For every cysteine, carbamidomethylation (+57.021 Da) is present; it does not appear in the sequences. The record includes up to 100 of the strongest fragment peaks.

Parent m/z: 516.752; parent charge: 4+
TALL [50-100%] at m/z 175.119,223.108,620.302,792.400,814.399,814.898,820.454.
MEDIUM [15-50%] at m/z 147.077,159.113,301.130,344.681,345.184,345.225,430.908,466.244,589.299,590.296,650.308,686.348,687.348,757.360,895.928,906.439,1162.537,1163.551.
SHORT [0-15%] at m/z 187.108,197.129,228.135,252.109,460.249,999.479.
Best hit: VSSYGGTLHYELHSETQR
Estimated probability: 99%
Not ruled out: none
Modifications: none; Calculated mass: 2062.9708 Da; Bond coverage: 8 of 17; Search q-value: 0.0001; Protein: Laminin subunit alpha-5 (Lama5, Q61001); Taxon: Mus musculus; Neutral mass: 2062.979 Da; Residues the ladder does not order: V1-S2, G5-L8, H9-Y10, E11-L12, S14-Q17
Marked peaks: a2+ 159.113, y1+ 175.119, b2+ 187.108, y5+ 620.302, y10++ 650.308, y6+ 757.360, y14++ 814.399, y14++ isotope 814.898, y15++ 895.928, y8+ 999.479

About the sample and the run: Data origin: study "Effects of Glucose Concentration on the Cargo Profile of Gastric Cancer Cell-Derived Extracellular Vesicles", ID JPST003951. Sample organism: Mus musculus. Sample details: strain: GAN-KP gastric cancer cells; material: extracellular vesicles from conditioned medium. The proteins had been digested by trypsin. The instrument used was Q Exactive.